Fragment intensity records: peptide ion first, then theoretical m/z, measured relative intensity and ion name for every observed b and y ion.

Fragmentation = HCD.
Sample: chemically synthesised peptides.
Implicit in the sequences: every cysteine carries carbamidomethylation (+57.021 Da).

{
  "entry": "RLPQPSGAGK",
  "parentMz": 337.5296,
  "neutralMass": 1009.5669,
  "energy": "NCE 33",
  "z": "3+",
  "mz": [147.113, 184.126, 204.134, 258.642, 270.192, 275.171, 332.193, 367.245, 419.225, 495.304, 516.278],
  "int": [101, 33, 229, 41, 999, 92, 164, 51, 209, 149, 180],
  "ann": ["y1", "b3(2+)", "y2", "y6(2+)", "b2", "y3", "y4", "b3", "y5", "b4", "y6"]
}

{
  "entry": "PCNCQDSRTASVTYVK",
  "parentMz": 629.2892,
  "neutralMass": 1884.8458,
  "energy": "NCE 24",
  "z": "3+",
  "mz": [147.113, 246.181, 258.091, 372.134, 409.245, 509.695, 532.164, 556.309, 595.737, 613.822, 639.254, 677.852, 688.788, 696.393, 739.312, 757.867, 775.250, 814.888, 820.843, 870.377, 894.904],
  "int": [134, 50, 113, 27, 10, 17, 10, 999, 26, 16, 35, 26, 27, 15, 136, 67, 342, 372, 97, 62, 292],
  "ann": ["y1", "y2", "b2", "b3", "y3", "b8(2+)", "b4", "y10(2+)", "b10(2+)", "y11(2+)", "b11(2+)", "y12(2+)", "b12(2+)", "y6", "b13(2+)", "y13(2+)", "b6", "y14(2+)", "b14(2+)", "b15(2+)", "y15(2+)"]
}

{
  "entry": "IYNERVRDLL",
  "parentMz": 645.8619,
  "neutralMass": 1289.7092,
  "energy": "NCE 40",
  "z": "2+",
  "mz": [132.102, 245.186, 277.155, 386.245, 450.767, 466.259, 516.314, 523.773, 589.320, 615.382, 676.341],
  "int": [155, 74, 128, 121, 46, 125, 73, 544, 999, 83, 79],
  "ann": ["y1", "y2", "b2", "y6(2+)", "y7(2+)", "b7(2+)", "y4", "b8(2+)", "y9(2+)", "y5", "b5"]
}

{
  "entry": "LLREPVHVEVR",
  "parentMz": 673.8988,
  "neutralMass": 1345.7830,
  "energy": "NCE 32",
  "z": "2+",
  "mz": [175.119, 227.175, 274.187, 383.277, 423.253, 512.319, 537.309, 586.843, 617.357, 639.357, 708.440, 835.478, 964.521, 1073.610, 1172.679],
  "int": [999, 130, 844, 143, 207, 173, 319, 157, 95, 123, 125, 416, 209, 604, 149],
  "ann": ["y1", "b2", "y2", "b3", "b7(2+)", "b4", "b9(2+)", "b10(2+)", "y10(2+)", "y5", "b6", "y7", "y8", "b9", "b10"]
}

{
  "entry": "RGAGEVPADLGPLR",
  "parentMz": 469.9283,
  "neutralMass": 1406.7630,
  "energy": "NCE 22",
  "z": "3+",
  "mz": [175.119, 193.132, 221.642, 236.119, 278.184, 285.167, 285.653, 288.203, 334.180, 335.698, 342.188, 369.698, 385.256, 419.743, 427.212, 442.277, 471.231, 483.754, 512.265, 555.361, 560.791, 570.299, 670.388, 738.389, 741.425, 838.478, 853.416, 966.500, 1023.522],
  "int": [16, 20, 6, 10, 28, 3, 25, 2, 93, 8, 6, 15, 122, 999, 58, 453, 387, 20, 18, 146, 2, 939, 210, 41, 128, 208, 219, 3, 7],
  "ann": ["y1", "y3(2+)", "y4(2+)", "b5(2+)", "y5(2+)", "b3", "b6(2+)", "y2", "b7(2+)", "y6(2+)", "b4", "b8(2+)", "y3", "y8(2+)", "b9(2+)", "y4", "b5", "b10(2+)", "b11(2+)", "y5", "b12(2+)", "b6", "y6", "b8", "y7", "y8", "b9", "b10", "b11"]
}

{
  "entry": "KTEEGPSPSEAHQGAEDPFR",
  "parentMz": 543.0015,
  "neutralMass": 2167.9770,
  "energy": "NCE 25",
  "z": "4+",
  "mz": [175.119, 210.124, 230.150, 267.637, 273.132, 321.658, 359.193, 365.174, 413.701, 419.240, 460.213, 460.217, 479.220, 480.888, 488.235, 528.747, 542.250, 545.257, 561.257, 564.265, 628.786, 642.309, 663.310, 672.302, 720.829, 729.341, 753.845, 764.345, 791.368, 919.427],
  "int": [26, 51, 19, 15, 18, 108, 24, 181, 9, 402, 40, 40, 16, 953, 66, 52, 110, 595, 24, 89, 90, 10, 79, 341, 999, 367, 31, 131, 66, 26],
  "ann": ["y1", "y3(2+)", "b2", "y4(2+)", "b5(2+)", "b6(2+)", "b3", "b7(2+)", "b8(2+)", "y3", "b13(3+)", "y8(2+)", "b14(3+)", "y13(3+)", "b4", "y9(2+)", "y15(3+)", "b5", "y16(3+)", "y10(2+)", "y11(2+)", "b6", "y5", "y12(2+)", "y13(2+)", "b7", "b15(2+)", "y14(2+)", "y7", "y8"]
}

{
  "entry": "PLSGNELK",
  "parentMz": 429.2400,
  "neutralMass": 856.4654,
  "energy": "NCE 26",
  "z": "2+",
  "mz": [147.113, 211.144, 260.197, 298.176, 355.198, 380.714, 389.239, 469.241, 503.282, 560.304, 598.283, 647.336, 711.367, 760.420],
  "int": [91, 217, 142, 33, 4, 6, 7, 16, 18, 77, 94, 999, 19, 447],
  "ann": ["y1", "b2", "y2", "b3", "b4", "y7(2+)", "y3", "b5", "y4", "y5", "b6", "y6", "b7", "y7"]
}